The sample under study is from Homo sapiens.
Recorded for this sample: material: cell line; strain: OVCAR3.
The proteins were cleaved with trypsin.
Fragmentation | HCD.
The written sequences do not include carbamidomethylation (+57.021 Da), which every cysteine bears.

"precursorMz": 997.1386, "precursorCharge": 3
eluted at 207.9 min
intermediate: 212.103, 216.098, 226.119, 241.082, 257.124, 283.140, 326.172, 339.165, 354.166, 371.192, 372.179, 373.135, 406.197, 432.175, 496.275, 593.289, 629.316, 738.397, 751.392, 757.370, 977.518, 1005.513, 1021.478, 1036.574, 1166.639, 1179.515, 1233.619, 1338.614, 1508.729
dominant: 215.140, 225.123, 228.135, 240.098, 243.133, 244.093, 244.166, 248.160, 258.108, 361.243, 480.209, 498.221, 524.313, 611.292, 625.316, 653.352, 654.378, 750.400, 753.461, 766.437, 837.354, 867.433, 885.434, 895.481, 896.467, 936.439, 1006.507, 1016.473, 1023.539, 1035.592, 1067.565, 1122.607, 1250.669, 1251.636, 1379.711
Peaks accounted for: 248.160 = y2, 361.243 = y3, 524.313 = y4, 653.352 = y5, 766.437 = y6, 895.481 = y7, 1023.539 = y8, 1122.607 = y9, 1250.669 = y10, 1379.711 = y11, 243.133 = b2, 372.179 = b3, 629.316 = b6, 757.370 = b7, 885.434 = b8, 1016.473 = b9, 1006.507 = y8-NH3, 225.123 = b2-H2O, 354.166 = b3-H2O, 498.221 = b5-H2O, 867.433 = b8-H2O, 215.140 = a2, 216.098 = int TN, 228.135 = int QV, 240.098 = int EQ-H2O, 244.093 = int NE, 257.124 = int QQ, 258.108 = int EQ, 371.192 = int QEI, 373.135 = int NEE, 406.197 = int IEY, 432.175 = int STNE
Possible sequences:
  ELEGSLQQMYSTNEEQVQEIEYLTK (almost certain)
PTMs: none; Formula: C128H201N31O49S; Precursor error: +1.0 ppm; Organism: Homo sapiens; Neutral mass: 2988.394 Da; Residues whose order the peaks leave open: E1-L2, G4-L6, Y10-E14, T24-K25